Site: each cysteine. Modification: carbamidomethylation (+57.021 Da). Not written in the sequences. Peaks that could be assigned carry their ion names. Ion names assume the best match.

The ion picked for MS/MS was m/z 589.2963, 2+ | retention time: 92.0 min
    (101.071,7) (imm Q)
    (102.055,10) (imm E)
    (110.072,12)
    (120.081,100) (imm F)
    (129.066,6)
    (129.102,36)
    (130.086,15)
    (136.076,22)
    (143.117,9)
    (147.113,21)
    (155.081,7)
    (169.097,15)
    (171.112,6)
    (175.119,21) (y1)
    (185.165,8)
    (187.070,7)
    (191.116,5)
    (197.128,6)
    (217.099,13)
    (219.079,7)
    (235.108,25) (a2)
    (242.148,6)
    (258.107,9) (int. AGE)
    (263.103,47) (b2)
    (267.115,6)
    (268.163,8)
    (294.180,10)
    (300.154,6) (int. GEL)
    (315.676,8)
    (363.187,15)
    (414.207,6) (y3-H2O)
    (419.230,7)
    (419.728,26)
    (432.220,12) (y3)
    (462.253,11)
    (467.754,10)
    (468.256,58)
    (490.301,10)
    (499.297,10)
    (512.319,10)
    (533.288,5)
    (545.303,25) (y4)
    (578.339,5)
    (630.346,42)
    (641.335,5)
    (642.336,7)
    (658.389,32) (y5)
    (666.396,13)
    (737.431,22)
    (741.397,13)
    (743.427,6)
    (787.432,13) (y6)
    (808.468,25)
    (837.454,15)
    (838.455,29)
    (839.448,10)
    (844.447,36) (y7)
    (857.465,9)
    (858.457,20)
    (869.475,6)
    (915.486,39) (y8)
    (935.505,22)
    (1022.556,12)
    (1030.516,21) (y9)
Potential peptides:
- FDAGELIT[Formyl]QR 85%
Mass error: +0.5 ppm
Bond coverage: 8 of 9
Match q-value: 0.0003
Measured neutral mass: 1176.578 Da
Residues the ladder does not order: T8-Q9

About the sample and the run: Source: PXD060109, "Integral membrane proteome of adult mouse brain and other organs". Taxon: Mus musculus. Sample details: genotype: wild type; material: spleen; extract: integral membrane fraction (carbonate-extracted); time: adult. Protein cleavage by trypsin.